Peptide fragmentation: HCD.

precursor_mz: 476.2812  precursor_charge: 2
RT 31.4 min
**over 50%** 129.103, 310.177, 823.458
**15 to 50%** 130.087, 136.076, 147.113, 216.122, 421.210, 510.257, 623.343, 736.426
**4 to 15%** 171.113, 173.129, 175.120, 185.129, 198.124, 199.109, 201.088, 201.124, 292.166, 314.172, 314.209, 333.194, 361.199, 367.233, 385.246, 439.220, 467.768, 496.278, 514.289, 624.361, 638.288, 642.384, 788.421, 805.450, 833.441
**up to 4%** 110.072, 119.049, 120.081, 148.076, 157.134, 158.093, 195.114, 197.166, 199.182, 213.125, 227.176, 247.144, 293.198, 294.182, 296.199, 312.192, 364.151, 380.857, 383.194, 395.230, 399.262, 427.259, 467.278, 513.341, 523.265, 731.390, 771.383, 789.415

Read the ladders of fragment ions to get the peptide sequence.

Converting the precursor at m/z 476.2812 (2+) to neutral mass gives 950.548 Da.

y series read C-terminus first; origin at water plus a proton (19.018):
y1 147.113: +128.095 = K
y2 310.177: +163.064 = Y
y3 439.220: +129.043 = E
y4 510.257: +71.037 = A
y5 623.343: +113.086 = L/I
y6 736.426: +113.083 = L/I
y7 823.458: +87.032 = S
Remainder from the last y ion to MH+: 128.10 = K

b ladder from the N-terminus, baseline proton = 1.007:
b(n) 513.341: +512.334 = a gap of unknown composition
b(n) 642.384: +129.043 = E
b(n) 805.450: +163.066 = Y
Whole peptide (MH+, less water) minus the last b ion: 128.09 = K

Match = KSILAEYK, mass (calc.) = 950.544 Da. The steps do not tell L from I, so the letters chosen there are not shown by the ladders.

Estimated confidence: 0.99
Fragment matches: [(129.103, "y1-H2O"), (130.087, "y1-NH3"), (136.076, "immonium Y"), (147.113, "y1"), (157.134, "internal LA-CO"), (173.129, "internal SI-CO"), (185.129, "internal LA"), (198.124, "b2-H2O"), (199.109, "b2-NH3"), (199.182, "internal IL-CO"), (201.088, "internal AE"), (201.124, "internal SI"), (227.176, "internal IL"), (292.166, "y2-H2O"), (296.199, "internal SIL-H2O"), (310.177, "y2"), (312.192, "b3-NH3"), (314.172, "internal LAE"), (314.209, "internal SIL"), (364.151, "internal AEY"), (385.246, "internal SILA"), (421.210, "y3-H2O"), (427.259, "internal ILAE"), (439.220, "y3"), (467.278, "precursor-H2O(2+)"), (467.768, "precursor-NH3(2+)"), (510.257, "y4"), (513.341, "b5"), (623.343, "y5"), (642.384, "b6"), (736.426, "y6"), (788.421, "b7-NH3"), (805.450, "b7"), (823.458, "y7")]